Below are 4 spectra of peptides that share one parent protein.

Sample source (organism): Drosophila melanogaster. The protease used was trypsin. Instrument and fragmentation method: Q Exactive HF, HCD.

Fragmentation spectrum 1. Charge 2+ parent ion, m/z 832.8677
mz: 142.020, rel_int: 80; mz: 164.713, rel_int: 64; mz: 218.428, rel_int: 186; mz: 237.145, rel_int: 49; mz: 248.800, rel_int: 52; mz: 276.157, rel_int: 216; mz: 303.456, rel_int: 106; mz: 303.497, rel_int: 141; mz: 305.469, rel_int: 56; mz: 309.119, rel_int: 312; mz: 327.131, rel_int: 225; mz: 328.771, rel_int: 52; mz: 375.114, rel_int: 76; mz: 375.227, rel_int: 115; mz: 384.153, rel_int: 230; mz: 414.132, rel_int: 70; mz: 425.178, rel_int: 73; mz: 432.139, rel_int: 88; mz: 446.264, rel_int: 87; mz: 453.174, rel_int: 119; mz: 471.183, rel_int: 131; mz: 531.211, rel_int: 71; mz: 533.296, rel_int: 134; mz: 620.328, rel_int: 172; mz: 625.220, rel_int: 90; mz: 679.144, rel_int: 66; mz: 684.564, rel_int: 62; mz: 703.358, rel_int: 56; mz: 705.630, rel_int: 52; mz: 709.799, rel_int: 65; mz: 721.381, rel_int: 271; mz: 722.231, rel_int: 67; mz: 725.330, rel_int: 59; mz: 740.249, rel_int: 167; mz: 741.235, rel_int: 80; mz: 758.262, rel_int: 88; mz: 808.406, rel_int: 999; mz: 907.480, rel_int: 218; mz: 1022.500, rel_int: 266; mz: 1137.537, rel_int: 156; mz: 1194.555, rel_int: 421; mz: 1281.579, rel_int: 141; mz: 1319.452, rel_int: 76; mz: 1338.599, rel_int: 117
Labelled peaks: {"y2 +EK": 276.157, "y3 +V": 375.227, "y4 +A": 446.264, "y5 +S": 533.296, "y6 +S": 620.328, "y7 +T": 721.381, "y8 +S": 808.406, "y9 +V": 907.480, "y10 +D": 1022.500, "y11 +D": 1137.537, "y12 +G": 1194.555, "y13 +S": 1281.579, "y14 +G": 1338.599, "b3 +(pyro)-QSQ": 327.131, "b4 +G": 384.153, "b5 +S": 471.183, "b8 +GDD": 758.262, "y7-H2O": 703.358, "y15-NH3^2": 725.330, "b3-H2O": 309.119, "b5-H2O": 453.174, "b7-H2O": 625.220, "b8-H2O": 740.249, "b8-NH3": 741.235, "internal-SGDD": 375.114}
Proposed peptide: (pyro)-QSQGSGDDVSTSSAVEK
Probability correct: 0.99
Alternative assignments: none

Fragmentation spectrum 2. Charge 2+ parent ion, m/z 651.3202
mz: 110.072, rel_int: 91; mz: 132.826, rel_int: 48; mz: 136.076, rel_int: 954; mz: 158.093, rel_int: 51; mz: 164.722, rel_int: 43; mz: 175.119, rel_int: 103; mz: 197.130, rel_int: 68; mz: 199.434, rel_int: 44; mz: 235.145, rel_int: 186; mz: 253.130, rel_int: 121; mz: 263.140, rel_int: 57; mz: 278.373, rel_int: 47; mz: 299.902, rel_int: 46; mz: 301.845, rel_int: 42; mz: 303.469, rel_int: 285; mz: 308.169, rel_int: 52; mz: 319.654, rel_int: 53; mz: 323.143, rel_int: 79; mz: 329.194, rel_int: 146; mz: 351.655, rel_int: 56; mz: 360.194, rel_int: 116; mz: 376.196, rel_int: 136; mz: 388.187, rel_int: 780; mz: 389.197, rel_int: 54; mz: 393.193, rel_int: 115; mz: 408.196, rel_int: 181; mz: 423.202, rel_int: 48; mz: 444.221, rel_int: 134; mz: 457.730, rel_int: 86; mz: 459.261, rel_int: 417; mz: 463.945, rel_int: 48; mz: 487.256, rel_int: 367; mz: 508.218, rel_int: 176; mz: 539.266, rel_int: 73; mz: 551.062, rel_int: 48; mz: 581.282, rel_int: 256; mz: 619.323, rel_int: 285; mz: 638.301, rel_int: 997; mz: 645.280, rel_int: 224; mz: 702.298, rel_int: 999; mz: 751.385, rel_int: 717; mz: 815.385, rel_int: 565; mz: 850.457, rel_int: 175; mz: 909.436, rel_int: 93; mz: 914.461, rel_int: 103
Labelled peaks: {"y1 +R": 175.119, "y3 +AM(ox)": 393.193, "y4 +D": 508.218, "y5 +H": 645.280, "y5^2": 323.143, "y6 +G": 702.298, "y6^2": 351.655, "y7 +L": 815.385, "y7^2": 408.196, "y8 +V": 914.461, "y8^2": 457.730, "y9^2 +Y": 539.266, "b3 +(pyro)-QLY": 388.187, "b4 +V": 487.256, "y1-NH3": 158.093, "y3-CH4SO": 329.194, "y4-CH4SO": 444.221, "y5-CH4SO": 581.282, "y6-CH4SO": 638.301, "y6-CH4SO^2": 319.654, "y7-CH4SO": 751.385, "y7-CH4SO^2": 376.196, "y8-CH4SO": 850.457, "b7-NH3^2": 389.197, "a2": 197.130, "a3": 360.194, "a4": 459.261, "precursor-CH4SO^2": 619.323, "internal-YV-CO": 235.145, "internal-YV": 263.140, "internal-LGHD": 423.202, "immonium H": 110.072, "immonium Y": 136.076}
Proposed peptide: (pyro)-QLYVLGHDAM(ox)R
Probability correct: 0.99
Alternative assignments: none

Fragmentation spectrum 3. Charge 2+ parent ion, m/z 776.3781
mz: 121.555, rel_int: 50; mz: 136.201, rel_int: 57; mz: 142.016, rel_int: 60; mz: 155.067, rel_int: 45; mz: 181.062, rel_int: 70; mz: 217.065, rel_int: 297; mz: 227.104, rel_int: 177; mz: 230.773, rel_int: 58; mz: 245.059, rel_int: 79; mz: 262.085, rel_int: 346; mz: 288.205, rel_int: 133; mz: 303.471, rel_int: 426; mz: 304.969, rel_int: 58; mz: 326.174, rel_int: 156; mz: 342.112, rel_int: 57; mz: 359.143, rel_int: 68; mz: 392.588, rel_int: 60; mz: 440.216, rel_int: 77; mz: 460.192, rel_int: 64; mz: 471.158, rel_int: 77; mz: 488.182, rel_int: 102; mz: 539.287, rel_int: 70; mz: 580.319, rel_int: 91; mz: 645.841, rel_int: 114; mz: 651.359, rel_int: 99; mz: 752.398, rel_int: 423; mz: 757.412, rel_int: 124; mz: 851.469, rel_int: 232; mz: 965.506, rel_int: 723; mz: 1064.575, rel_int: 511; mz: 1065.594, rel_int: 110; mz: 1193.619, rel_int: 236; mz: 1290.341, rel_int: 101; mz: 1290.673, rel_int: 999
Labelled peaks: {"y2 +LR": 288.205, "y4 +YE": 580.319, "y6 +TA": 752.398, "y7 +V": 851.469, "y8 +N": 965.506, "y9 +V": 1064.575, "y10 +E": 1193.619, "y11 +P": 1290.673, "y11^2": 645.841, "b2 +M(ox)N": 262.085, "b3 +P": 359.143, "b4 +E": 488.182, "b2-NH3": 245.059, "b3-NH3": 342.112, "b4-NH3": 471.158, "internal-PE": 227.104, "internal-PEV": 326.174, "internal-NPEV": 440.216, "internal-PEVNV": 539.287}
Proposed peptide: M(ox)NPEVNVTAYELR
Probability correct: 0.99
Alternative assignments: none

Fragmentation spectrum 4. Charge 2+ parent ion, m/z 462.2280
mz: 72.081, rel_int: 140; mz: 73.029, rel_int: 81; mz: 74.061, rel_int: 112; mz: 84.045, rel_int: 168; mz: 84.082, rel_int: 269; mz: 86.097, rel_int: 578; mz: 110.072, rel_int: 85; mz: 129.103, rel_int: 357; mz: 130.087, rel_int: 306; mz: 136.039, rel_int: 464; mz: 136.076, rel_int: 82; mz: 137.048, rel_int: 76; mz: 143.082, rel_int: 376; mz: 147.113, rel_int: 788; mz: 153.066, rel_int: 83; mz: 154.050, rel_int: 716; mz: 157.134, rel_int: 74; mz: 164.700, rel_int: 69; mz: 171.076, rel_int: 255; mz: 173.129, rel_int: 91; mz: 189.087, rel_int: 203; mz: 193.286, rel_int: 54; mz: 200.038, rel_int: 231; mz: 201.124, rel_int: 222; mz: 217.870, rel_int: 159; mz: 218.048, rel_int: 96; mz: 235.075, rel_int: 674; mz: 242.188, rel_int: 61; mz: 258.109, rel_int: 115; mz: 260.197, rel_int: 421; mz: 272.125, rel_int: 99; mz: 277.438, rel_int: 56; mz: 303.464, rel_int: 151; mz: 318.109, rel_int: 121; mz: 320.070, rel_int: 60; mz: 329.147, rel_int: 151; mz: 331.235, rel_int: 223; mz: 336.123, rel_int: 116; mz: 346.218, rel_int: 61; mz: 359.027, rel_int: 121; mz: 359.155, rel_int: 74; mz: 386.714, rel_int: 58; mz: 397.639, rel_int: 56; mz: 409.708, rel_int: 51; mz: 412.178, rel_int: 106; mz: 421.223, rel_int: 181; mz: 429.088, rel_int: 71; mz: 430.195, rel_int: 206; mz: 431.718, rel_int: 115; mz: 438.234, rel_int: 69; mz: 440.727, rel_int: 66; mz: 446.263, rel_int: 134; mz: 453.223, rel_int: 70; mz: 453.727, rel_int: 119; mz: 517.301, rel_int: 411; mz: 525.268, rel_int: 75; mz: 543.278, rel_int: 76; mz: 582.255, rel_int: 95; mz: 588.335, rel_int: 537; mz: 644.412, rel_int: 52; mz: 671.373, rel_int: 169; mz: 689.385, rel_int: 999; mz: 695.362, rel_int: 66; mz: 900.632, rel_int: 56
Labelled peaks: {"y1 +K": 147.113, "y2 +I": 260.197, "y3 +A": 331.235, "y4 +D": 446.263, "y5 +A": 517.301, "y6 +A": 588.335, "y7 +T": 689.385, "b2 +SM(ox)": 235.075, "b3 +T": 336.123, "y1-H2O": 129.103, "y1-NH3": 130.087, "y2-H2O": 242.188, "y7-H2O": 671.373, "y8-H2O^2": 409.708, "b2-CH4SO": 171.076, "b3-CH4SO": 272.125, "b3-H2O": 318.109, "precursor-H2O^2": 453.223, "internal-AA": 143.082, "internal-AAD": 258.109, "internal-AADA": 329.147, "internal-TAAD": 359.155, "immonium T": 74.061, "immonium K-NH3": 84.082, "immonium L/I": 86.097}
Proposed peptide: SM(ox)TAADAIK
Probability correct: 0.99
Alternative assignments: none

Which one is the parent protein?
E1 ubiquitin-activating enzyme (Uba1, Q8T0L3).

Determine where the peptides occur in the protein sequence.
QSQGSGDDVSTSSAVEK (110-126), QLYVLGHDAMR (203-213), SMTAADAIK (664-672), MNPEVNVTAYELR (674-686).

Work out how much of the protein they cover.
Coverage 4% (50/1191 residues).